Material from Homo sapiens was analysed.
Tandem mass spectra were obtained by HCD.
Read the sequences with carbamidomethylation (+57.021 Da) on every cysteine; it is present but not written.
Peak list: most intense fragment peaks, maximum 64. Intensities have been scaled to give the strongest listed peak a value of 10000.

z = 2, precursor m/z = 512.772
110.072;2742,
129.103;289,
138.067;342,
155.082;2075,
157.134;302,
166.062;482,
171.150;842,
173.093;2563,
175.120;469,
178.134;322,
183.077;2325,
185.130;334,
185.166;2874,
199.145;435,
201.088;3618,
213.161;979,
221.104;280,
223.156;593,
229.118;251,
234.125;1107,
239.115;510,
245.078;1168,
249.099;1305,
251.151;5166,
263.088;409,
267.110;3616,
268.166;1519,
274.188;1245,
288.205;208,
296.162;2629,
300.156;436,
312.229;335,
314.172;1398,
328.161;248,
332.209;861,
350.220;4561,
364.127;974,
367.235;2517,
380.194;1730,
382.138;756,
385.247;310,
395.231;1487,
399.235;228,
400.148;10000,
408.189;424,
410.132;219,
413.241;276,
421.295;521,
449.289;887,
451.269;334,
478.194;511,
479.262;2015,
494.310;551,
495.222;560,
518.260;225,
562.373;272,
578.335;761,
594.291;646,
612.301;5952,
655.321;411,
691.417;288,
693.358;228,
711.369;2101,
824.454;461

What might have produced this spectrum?
EALVVLHED
How sure: 0.99

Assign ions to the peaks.
imm. H 110.072, AL-CO internal 157.134, VV-CO internal 171.150, a2 173.093, b2-H2O 183.077, AL internal 185.130, LV-CO internal 185.166, VV internal 199.145, b2 201.088, LV internal 213.161, LH-CO internal 223.156, HE-CO internal 239.115, y2-H2O 245.078, HE-H2O internal 249.099, LH internal 251.151, y2 263.088, HE internal 267.110, b3-H2O 296.162, LVV internal 312.229, b3 314.172, VLH internal 350.220, LHE internal 380.194, y3-H2O 382.138, a4 385.247, b4-H2O 395.231, y3 400.148, b4 413.241, VVLH internal 449.289, VLHE internal 479.262, y4-H2O 495.222, y5-H2O 594.291, y5 612.301, y6-H2O 693.358, y6 711.369, y7 824.454

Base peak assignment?
m/z 400.148 is assigned as y3, that is, the last 3 residues (HED), charge 1+.